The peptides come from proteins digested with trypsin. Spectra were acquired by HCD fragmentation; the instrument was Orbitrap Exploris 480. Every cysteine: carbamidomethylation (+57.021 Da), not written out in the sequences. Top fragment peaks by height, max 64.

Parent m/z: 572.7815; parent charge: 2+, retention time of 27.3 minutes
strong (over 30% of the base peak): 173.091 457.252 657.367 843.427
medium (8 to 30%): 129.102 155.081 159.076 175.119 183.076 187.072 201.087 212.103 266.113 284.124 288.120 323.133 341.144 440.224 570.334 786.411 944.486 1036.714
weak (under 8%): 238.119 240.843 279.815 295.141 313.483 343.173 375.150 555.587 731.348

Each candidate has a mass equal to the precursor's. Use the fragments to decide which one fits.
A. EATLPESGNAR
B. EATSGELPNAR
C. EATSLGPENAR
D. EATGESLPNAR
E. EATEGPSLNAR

Final answer: D, EATGESLPNAR. Tally of matched b and y ions: 4 for A, 6 for B, 4 for C, 8 for D and 5 for E.

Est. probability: 0.99
Matched peaks: int. TG at 159.076 | a2 at 173.091 | y1 at 175.119 | b2-H2O at 183.076 | int. GE at 187.072 | b2 at 201.087 | int. PN at 212.103 | b3-H2O at 284.124 | int. TGE at 288.120 | b4-H2O at 341.144 | y3-NH3 at 343.173 | int. TGES at 375.150 | y4-NH3 at 440.224 | y4 at 457.252 | y5 at 570.334 | y6 at 657.367 | y7 at 786.411 | y8 at 843.427 | y9 at 944.486